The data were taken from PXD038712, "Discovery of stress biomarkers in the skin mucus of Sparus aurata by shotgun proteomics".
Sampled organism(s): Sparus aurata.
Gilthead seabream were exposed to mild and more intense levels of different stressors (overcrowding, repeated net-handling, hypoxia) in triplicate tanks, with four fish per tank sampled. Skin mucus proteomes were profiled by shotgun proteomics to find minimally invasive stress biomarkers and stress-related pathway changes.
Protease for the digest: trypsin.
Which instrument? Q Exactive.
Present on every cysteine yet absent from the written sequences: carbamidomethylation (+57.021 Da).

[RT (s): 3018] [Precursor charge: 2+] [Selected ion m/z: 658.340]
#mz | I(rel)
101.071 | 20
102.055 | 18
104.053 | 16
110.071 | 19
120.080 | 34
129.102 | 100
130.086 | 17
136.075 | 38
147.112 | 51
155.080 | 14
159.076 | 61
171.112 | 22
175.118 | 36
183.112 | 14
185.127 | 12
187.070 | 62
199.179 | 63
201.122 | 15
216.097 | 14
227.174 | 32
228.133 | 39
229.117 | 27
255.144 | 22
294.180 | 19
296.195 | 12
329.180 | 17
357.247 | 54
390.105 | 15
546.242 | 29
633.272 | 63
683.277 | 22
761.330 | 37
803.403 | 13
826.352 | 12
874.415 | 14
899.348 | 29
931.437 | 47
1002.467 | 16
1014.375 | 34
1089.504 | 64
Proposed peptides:
- LLSAGLQSPNCR (99%)
Modified residues: only the fixed ones
Calculated mass: 1314.6714 Da
Intensity explained: 37%
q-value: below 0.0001
Neutral mass: 1314.665 Da
Order not fixed by the main ion series: P9-C11
Labelled peaks: 101.071 imm. Q, 175.118 y1, 199.179 a2, 216.097 internal SAG, 227.174 b2, 296.195 b3-H2O, 329.180 internal LQS, 546.242 y4, 633.272 y5, 761.330 y6, 874.415 y7, 931.437 y8, 1002.467 y9, 1089.504 y10